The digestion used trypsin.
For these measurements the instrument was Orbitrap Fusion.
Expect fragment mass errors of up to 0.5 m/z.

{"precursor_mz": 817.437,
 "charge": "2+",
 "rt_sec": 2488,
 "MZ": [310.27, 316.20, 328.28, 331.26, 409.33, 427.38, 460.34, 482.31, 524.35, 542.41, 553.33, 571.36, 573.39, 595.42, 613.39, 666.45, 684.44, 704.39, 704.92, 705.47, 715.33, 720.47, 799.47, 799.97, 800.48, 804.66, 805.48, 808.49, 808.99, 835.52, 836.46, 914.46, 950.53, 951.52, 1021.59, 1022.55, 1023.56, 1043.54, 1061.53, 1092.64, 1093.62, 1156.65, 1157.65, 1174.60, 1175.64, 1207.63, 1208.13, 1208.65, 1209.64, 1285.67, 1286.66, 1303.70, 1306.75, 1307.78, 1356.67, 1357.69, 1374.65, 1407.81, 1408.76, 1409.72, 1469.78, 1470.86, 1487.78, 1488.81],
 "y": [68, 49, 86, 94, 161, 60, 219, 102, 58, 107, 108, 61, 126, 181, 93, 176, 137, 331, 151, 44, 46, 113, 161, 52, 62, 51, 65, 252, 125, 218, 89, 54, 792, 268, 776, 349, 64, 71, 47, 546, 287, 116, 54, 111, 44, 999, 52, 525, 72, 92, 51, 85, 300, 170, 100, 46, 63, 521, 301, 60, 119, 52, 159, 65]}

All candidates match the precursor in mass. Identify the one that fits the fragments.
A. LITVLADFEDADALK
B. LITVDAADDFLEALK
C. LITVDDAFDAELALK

Best fit: B
The b and y ion matches total 11 for A, 24 for B and 14 for C.

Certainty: 99%
Assigned peaks: b3-H2O at 310.27; b3 at 328.28; y3 at 331.26; b4-H2O at 409.33; b4 at 427.38; y4 at 460.34; b5-H2O at 524.35; b5 at 542.41; y5 at 573.39; b6-H2O at 595.42; b6 at 613.39; b7-H2O at 666.45; b7 at 684.44; y13++ at 704.39; y6 at 720.47; b8 at 799.47; prec-H2O++ at 808.49; y7 at 835.52; y7 isotope at 836.46; b9 at 914.46; y8 at 950.53; y8 isotope at 951.52; y9 at 1021.59; y9 isotope at 1022.55; b10-H2O at 1043.54; b10 at 1061.53; y10 at 1092.64; y10 isotope at 1093.62; b11-H2O at 1156.65; b11 at 1174.60; b11 isotope at 1175.64; y11 at 1207.63; b12-H2O at 1285.67; b12-H2O isotope at 1286.66; b12 at 1303.70; y12 at 1306.75; y12 isotope at 1307.78; b13-H2O at 1356.67; b13-H2O isotope at 1357.69; b13 at 1374.65; y13 at 1407.81; y13 isotope at 1408.76; b14-H2O at 1469.78; b14-H2O isotope at 1470.86; b14 at 1487.78; b14 isotope at 1488.81